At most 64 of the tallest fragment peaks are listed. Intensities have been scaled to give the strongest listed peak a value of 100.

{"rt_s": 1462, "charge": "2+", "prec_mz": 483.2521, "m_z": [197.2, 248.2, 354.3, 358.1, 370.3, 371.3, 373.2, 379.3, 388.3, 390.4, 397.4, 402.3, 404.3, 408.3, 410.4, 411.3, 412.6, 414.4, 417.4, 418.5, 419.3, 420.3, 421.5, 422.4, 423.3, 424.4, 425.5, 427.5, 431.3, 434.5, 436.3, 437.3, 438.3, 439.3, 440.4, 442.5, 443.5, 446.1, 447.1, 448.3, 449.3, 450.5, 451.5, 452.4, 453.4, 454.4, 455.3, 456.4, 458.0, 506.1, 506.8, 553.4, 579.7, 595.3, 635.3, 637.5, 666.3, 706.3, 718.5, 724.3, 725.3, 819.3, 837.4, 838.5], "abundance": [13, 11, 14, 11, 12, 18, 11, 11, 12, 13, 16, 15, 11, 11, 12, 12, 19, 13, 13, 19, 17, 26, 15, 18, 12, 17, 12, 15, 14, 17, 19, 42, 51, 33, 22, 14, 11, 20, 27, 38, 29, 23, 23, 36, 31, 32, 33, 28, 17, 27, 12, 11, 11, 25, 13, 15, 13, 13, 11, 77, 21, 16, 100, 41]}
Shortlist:
- KLEDTMTK	confident, 99%
Modified residues: none; Monoisotopic mass: 964.4899 Da; Error: -0.3 ppm; Explained intensity: 23%; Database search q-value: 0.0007; Protein: 2-amino-3-ketobutyrate coenzyme A ligase, mitochondrial (TCDM_09537, V5BEA8); Protein positions: 100-107; Species: Trypanosoma cruzi; Observed mass: 964.490 Da; Residues the ladder does not order: D4-T5, T7-K8
Fragment ions: 248.2 (y2), 371.3 (b3), 379.3 (y3), 595.3 (y5), 718.5 (b6), 724.3 (y6), 725.3 (y6 isotope), 837.4 (y7), 838.5 (y7 isotope)

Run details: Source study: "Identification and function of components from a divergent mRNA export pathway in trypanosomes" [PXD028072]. The sample under study is from Trypanosoma cruzi Dm28c. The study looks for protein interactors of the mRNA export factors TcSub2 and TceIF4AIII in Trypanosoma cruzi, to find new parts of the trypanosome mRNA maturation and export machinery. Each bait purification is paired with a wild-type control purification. Cleavage enzyme: trypsin. The peptides were measured on LTQ Orbitrap XL ETD. Low-resolution MS/MS; allow 0.5 m/z on fragment masses.